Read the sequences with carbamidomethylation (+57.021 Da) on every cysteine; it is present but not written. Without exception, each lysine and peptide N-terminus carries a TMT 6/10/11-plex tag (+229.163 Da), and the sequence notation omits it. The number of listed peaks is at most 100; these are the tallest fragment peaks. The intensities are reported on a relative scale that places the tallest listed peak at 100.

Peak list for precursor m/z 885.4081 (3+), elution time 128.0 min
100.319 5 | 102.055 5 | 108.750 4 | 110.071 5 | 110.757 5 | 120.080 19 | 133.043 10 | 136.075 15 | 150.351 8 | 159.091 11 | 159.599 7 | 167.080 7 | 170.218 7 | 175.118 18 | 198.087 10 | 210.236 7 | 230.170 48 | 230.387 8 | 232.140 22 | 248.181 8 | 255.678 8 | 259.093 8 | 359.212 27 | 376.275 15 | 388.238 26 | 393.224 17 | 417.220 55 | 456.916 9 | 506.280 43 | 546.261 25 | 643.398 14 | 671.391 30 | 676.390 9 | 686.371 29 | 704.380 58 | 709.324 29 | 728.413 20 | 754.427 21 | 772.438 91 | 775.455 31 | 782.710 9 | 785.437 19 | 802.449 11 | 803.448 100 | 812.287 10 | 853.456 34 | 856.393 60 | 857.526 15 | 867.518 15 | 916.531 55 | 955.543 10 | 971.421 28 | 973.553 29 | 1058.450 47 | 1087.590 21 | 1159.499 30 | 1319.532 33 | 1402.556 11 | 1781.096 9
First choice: EFPTVLGNTM(ox)CTSDFYEGQGR
P(correct): 99%
Chemical formula: C111[13C]4H173N28[15N]O39S2; Error: +1.3 ppm; Explained intensity: 65%; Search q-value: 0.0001; Protein's organism: Felis catus; Precursor neutral mass: 2653.202 Da; Residues whose order the peaks leave open: P3-T4, T9-M10, G18-Q19
Labelled peaks: imm(E) 102.055 | imm(F) 120.080 | imm(C(cam)) 133.043 | imm(Y) 136.075 | y1 175.118 | intact tag 230.170 | y2 232.140 | b1 359.212 | y4 417.220 | b2 506.280 | y5 546.261 | a4 676.390 | b4-H2O 686.371 | b4 704.380 | y6 709.324 | a5 775.455 | b5-H2O 785.437 | b5 803.448 | y7 856.393 | b6 916.531 | b7-H2O 955.543 | y8 971.421 | b7 973.553 | y9 1058.450 | b8 1087.590 | y10 1159.499 | y11 1319.532

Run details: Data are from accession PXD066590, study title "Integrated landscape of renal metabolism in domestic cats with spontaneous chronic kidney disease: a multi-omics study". Sample: Felis catus. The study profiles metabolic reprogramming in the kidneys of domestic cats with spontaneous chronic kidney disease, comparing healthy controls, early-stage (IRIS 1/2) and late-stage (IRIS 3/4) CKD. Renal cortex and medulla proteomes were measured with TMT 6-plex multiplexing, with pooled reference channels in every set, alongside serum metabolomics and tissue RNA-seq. Recorded for this sample: material: kidney cortex. Protease used: trypsin. Recorded on Orbitrap Fusion Lumos.